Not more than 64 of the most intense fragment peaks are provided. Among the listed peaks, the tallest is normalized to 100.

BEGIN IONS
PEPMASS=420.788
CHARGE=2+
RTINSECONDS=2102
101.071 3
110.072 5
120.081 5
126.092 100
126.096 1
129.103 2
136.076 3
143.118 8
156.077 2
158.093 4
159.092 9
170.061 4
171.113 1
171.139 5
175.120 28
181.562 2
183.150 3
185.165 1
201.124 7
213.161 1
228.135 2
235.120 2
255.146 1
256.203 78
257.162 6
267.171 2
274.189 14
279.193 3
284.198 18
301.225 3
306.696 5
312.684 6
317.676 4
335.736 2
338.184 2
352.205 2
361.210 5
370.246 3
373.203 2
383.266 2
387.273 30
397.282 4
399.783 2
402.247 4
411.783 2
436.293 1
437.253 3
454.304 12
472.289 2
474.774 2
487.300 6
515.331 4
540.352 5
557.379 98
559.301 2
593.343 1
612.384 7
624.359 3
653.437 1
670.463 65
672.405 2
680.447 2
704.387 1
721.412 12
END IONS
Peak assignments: 175.120 y1+ | 274.189 y2+ | 387.273 y3+ | 557.379 y4+ | 279.193 y4++ | 670.463 y5+ | 335.736 y5++ | 171.113 b2+ | 284.198 b3+ | 454.304 b4+ | 158.093 y1-NH3+ | 257.162 y2-NH3+ | 370.246 y3-NH3+ | 540.352 y4-NH3+ | 653.437 y5-NH3+ | 436.293 b4-H2O+ | 143.118 a2+ | 256.203 a3+ | 411.783 precursor-H2O++ | 185.165 int LV-CO | 213.161 int LV | 383.266 int K[Acetyl]LV | 397.282 int LK[Acetyl]L | 126.092 imm K(ac)-NH3
Candidate sequences:
1. LGLK[Acetyl]LVR: almost certain, 98%
Monoisotopic mass: 839.5593 Da
Explained intensity: 78%
Bonds covered: 5 of 6
Species: Saccharomyces cerevisiae
Measured neutral mass: 839.561 Da
Residues whose order the peaks leave open: L1-G2

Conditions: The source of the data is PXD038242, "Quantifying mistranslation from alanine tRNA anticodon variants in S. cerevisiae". The biological source of the sample is Saccharomyces cerevisiae. Bead-beating lysis, reduction/alkylation, LysC digestion (or Sulfo-NHS acetylation plus trypsin for Lys variants), C18 stage-tip desalting; C18 nanoLC 95-min gradient, Orbitrap Eclipse data-dependent HCD MS/MS. The sample: material: cells; medium: medium lacking leucine and uracil. Proteins were cut into peptides with trypsin. Instrument: Orbitrap Eclipse; fragmentation: HCD.